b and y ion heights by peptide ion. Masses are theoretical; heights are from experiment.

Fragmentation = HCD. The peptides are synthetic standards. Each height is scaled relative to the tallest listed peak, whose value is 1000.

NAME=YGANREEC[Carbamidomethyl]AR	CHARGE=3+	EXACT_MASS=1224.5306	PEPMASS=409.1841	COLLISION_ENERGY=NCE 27
picco 531.741: 1000 (y9++)
picco 503.230: 181 (y8++)
picco 467.712: 41 (y7++)
picco 221.092: 27 (b2+)
picco 406.187: 16 (y3+)
picco 175.119: 11 (y1+)
picco 535.229: 10 (y4+)
picco 664.272: 10 (y5+)
picco 410.683: 7 (b7++)
picco 410.690: 7 (y6++)
picco 246.156: 3 (y2+)
picco 292.129: 2 (b3+)
//

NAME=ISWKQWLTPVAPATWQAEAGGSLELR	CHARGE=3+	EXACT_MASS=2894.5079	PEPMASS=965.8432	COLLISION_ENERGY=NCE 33
picco 1002.521: 1000 (y10+)
picco 802.442: 746 (y8+)
picco 731.405: 676 (y7+)
picco 931.484: 622 (y9+)
picco 1130.580: 556 (y11+)
picco 1585.797: 403 (y15+)
picco 1043.567: 321 (b8+)
picco 793.402: 279 (y15++)
picco 1316.659: 277 (y12+)
picco 288.203: 233 (y2+)
picco 175.119: 227 (y1+)
picco 829.436: 220 (b6+)
picco 1417.707: 207 (y13+)
picco 942.520: 183 (b7+)
picco 1310.726: 178 (b11+)
picco 201.123: 163 (b2+)
picco 674.383: 154 (y6+)
picco 643.356: 142 (b5+)
picco 828.921: 117 (y16++)
picco 417.246: 85 (y3+)
picco 1047.544: 82 (b18++)
picco 1488.744: 80 (y14+)
picco 1656.834: 80 (y16+)
picco 570.814: 78 (b9++)
picco 1239.688: 71 (b10+)
picco 617.362: 57 (y5+)
picco 1348.203: 43 (y24++)
picco 387.203: 42 (b3+)
picco 522.287: 35 (b8++)
//

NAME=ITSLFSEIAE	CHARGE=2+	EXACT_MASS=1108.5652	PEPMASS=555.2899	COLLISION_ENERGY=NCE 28
picco 148.060: 1000 (y1+)
picco 219.098: 953 (y2+)
picco 778.398: 372 (b7+)
picco 215.139: 135 (b2+)
picco 891.482: 112 (b8+)
picco 332.182: 99 (y3+)
picco 562.324: 96 (b5+)
picco 302.171: 75 (b3+)
picco 548.256: 68 (y5+)
picco 415.255: 56 (b4+)
picco 461.224: 44 (y4+)
picco 649.356: 26 (b6+)
//

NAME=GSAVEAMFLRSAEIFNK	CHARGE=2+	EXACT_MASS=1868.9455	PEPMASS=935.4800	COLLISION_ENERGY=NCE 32
picco 261.156: 1000 (y2+)
picco 1349.652: 944 (b13+)
picco 408.224: 588 (y3+)
picco 1462.736: 477 (b14+)
picco 147.113: 475 (y1+)
picco 1555.794: 330 (y13+)
picco 1426.751: 321 (y12+)
picco 1609.804: 316 (b15+)
picco 216.098: 292 (b3+)
picco 521.308: 267 (y4+)
picco 1355.714: 260 (y11+)
picco 1224.674: 257 (y10+)
picco 315.166: 229 (b4+)
picco 964.521: 156 (y8+)
picco 1077.605: 151 (y9+)
picco 1062.540: 142 (b10+)
picco 713.879: 140 (y12++)
picco 515.246: 136 (b6+)
picco 906.439: 128 (b9+)
picco 1220.609: 118 (b12+)
picco 675.330: 118 (b13++)
picco 808.420: 117 (y7+)
picco 444.209: 104 (b5+)
picco 1723.847: 97 (b16+)
picco 863.453: 90 (y15++)
picco 650.351: 89 (y5+)
picco 1149.572: 82 (b11+)
picco 793.355: 73 (b8+)
picco 646.286: 71 (b7+)
picco 721.388: 70 (y6+)
picco 778.401: 56 (y13++)
picco 731.872: 55 (b14++)
picco 827.935: 51 (y14++)
picco 805.406: 47 (b15++)
picco 906.969: 46 (y16++)
picco 145.061: 37 (b2+)
//

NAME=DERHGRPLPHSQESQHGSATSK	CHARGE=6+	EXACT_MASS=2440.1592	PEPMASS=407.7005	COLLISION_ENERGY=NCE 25
picco 408.204: 1000 (y8++)
picco 481.252: 439 (b8++)
picco 234.145: 370 (y2+)
picco 550.283: 294 (y6+)
picco 516.241: 283 (y10++)
picco 335.193: 223 (y3+)
picco 529.778: 169 (b9++)
picco 542.929: 148 (b14+++)
picco 321.170: 118 (b8+++)
picco 147.113: 115 (y1+)
picco 451.720: 106 (y9++)
picco 493.262: 105 (y5+)
picco 513.919: 102 (b13+++)
picco 344.175: 98 (y7++)
picco 598.308: 87 (b10++)
picco 428.218: 87 (b11+++)
picco 406.230: 87 (y4+)
picco 494.231: 67 (y14+++)
//

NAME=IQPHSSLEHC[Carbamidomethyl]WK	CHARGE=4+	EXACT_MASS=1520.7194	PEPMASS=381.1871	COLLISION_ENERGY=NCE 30
picco 493.223: 1000 (y3+)
picco 147.113: 794 (y1+)
picco 630.282: 659 (y4+)
picco 395.182: 617 (y9+++)
picco 523.740: 583 (y8++)
picco 427.533: 546 (y10+++)
picco 592.269: 533 (y9++)
picco 315.644: 458 (y4++)
picco 759.324: 393 (y5+)
picco 242.150: 252 (b2+)
picco 436.708: 149 (y6++)
picco 872.408: 133 (y6+)
picco 959.440: 128 (y7+)
picco 333.192: 125 (y2+)
picco 1046.472: 104 (y8+)
//

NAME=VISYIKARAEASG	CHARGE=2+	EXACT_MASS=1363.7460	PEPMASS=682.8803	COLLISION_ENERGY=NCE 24
picco 576.804: 1000 (y11++)
picco 1152.601: 463 (y11+)
picco 789.421: 366 (y8+)
picco 590.289: 318 (y6+)
picco 661.326: 309 (y7+)
picco 601.848: 289 (b11++)
picco 213.160: 267 (b2+)
picco 902.505: 226 (y9+)
picco 566.330: 212 (b10++)
picco 633.346: 200 (y12++)
picco 463.255: 148 (b4+)
picco 533.288: 147 (y10++)
picco 300.192: 122 (b3+)
picco 1065.569: 104 (y10+)
picco 576.339: 83 (b5+)
picco 451.756: 50 (y9++)
picco 234.108: 47 (y3+)
picco 163.071: 44 (y2+)
picco 1131.652: 41 (b10+)
picco 931.572: 39 (b8+)
//

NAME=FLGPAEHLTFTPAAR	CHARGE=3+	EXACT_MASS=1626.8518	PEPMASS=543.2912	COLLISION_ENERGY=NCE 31
picco 684.357: 1000 (y13++)
picco 763.410: 444 (y7+)
picco 876.494: 282 (y8+)
picco 414.246: 222 (y4+)
picco 655.846: 196 (y12++)
picco 507.280: 193 (y9++)
picco 662.362: 179 (y6+)
picco 261.160: 170 (b2+)
picco 740.899: 167 (y14++)
picco 1013.553: 147 (y9+)
picco 515.294: 120 (y5+)
picco 656.340: 110 (b12++)
picco 571.801: 66 (y10++)
picco 175.119: 59 (y1+)
picco 607.320: 48 (y11++)
picco 207.627: 39 (y4++)
picco 1142.595: 36 (y10+)
picco 1213.632: 36 (y11+)
picco 607.814: 27 (b11++)
picco 318.181: 26 (b3+)
picco 1214.620: 23 (b11+)
picco 317.193: 21 (y3+)
picco 258.150: 14 (y5++)
//

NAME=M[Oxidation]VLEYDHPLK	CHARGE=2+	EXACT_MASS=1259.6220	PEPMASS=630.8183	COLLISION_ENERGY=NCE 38
picco 357.250: 1000 (y3+)
picco 147.113: 836 (y1+)
picco 1014.525: 503 (y8+)
picco 247.111: 432 (b2+)
picco 901.441: 354 (y7+)
picco 772.399: 344 (y6+)
picco 494.309: 300 (y4+)
picco 360.195: 284 (b3+)
picco 260.197: 282 (y2+)
//

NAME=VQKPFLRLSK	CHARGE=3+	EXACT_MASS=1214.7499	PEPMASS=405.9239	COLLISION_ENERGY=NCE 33
picco 430.771: 1000 (y7++)
picco 860.535: 877 (y7+)
picco 494.819: 475 (y8++)
picco 763.482: 250 (y6+)
picco 228.134: 196 (b2+)
picco 147.113: 187 (y1+)
picco 616.414: 175 (y5+)
picco 382.245: 54 (y6++)
picco 558.848: 50 (y9++)
picco 234.145: 41 (y2+)
picco 347.229: 30 (y3+)
//